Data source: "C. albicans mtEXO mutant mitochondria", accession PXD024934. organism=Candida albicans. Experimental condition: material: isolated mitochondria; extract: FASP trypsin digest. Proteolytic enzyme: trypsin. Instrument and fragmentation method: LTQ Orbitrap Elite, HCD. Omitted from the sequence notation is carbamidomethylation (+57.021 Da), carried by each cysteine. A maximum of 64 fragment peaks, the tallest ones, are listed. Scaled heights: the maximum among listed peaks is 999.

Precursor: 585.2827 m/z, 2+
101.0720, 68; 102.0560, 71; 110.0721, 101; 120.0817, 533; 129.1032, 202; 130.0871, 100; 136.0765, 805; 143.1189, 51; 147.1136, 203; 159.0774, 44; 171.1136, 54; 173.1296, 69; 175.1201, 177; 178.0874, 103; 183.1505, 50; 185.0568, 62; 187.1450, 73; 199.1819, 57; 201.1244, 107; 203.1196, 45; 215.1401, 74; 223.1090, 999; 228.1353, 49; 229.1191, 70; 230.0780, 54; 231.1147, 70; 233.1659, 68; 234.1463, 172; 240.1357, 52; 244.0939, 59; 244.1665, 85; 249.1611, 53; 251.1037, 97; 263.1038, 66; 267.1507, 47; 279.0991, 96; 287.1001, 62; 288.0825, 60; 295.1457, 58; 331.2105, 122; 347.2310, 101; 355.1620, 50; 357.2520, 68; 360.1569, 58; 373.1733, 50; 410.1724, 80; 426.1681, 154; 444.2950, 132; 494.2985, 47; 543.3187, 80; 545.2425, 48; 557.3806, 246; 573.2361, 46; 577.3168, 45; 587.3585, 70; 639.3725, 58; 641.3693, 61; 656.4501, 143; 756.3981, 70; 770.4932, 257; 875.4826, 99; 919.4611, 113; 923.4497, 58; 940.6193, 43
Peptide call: SYYDFFISK
Reliability: confident, 99%
Mods: none
Molecular formula: C58H76N10O16
Theoretical neutral mass: 1168.5441 Da
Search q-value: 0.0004
From protein: NTF2 domain-containing protein (CAALFM_C604290WA, A0A1D8PQC8)
Protein positions: 66-74
Organism: Candida albicans
Residues whose order the peaks leave open: S1-Y2
Matched peaks:
a2: 223.1090
imm(Y): 136.0765
imm(F): 120.0817
y1: 147.1136
y1-H2O: 129.1032
y2: 234.1463
internal YDF: 426.1681
y7: 919.4611
internal IS: 201.1244
y3: 347.2310
y1-NH3: 130.0871
b2: 251.1037
internal YD: 279.0991
internal DFF: 410.1724
y6: 756.3981
internal IS-CO: 173.1296
internal DF: 263.1038
y5: 641.3693
internal FF: 295.1457
y4: 494.2985
internal FF-CO: 267.1507
internal YDFF: 573.2361